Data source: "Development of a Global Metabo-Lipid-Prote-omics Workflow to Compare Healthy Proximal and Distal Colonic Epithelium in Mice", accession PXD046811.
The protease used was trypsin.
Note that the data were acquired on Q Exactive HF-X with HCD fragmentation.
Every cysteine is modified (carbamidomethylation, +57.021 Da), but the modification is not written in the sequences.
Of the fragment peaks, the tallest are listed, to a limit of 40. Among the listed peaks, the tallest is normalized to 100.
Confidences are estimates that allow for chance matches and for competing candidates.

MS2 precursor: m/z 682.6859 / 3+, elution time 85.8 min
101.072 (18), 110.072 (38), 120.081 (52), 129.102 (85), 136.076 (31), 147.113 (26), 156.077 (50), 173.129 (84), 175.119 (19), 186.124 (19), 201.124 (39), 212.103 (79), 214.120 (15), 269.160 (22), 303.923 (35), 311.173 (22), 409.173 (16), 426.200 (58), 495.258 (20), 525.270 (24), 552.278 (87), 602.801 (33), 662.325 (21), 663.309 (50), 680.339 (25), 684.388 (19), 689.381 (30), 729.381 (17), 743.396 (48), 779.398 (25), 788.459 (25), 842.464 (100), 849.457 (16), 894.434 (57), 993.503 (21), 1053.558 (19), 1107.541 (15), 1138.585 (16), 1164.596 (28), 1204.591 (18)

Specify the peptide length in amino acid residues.
Number of residues: 19.

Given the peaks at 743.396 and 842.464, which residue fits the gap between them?
The gap is 99.068, which matches valine (V), residue mass 99.068.

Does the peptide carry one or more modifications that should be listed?
No modifications to list.

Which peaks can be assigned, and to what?
immonium Q at 101.07, immonium H at 110.07, y1 at 156.08, internal NV-28 at 186.12, internal PN at 212.10, internal NV at 214.12, y2 at 269.16, internal VPN at 311.17, internal DVPN at 426.20, y4 at 495.26, internal PNVDV at 525.27, y5 at 552.28, y11^2 at 602.80, y6-18 at 662.33, y6-17 at 663.31, y6 at 680.34, b7 at 743.40, y7 at 779.40, b8 at 842.46, y8 at 894.43, y9 at 993.50, b10 at 1053.56, y10 at 1107.54, y11 at 1204.59

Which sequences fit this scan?
SAKLDIDVPNVDVQGPELH
Confidence: 0.99

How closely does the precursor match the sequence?
Calculated m/z 682.6883 implies an error of -3.4 ppm.

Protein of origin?
AHNAK nucleoprotein (Ahnak, E9Q616), residues 855 to 873.

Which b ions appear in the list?
b7, b8 and b10.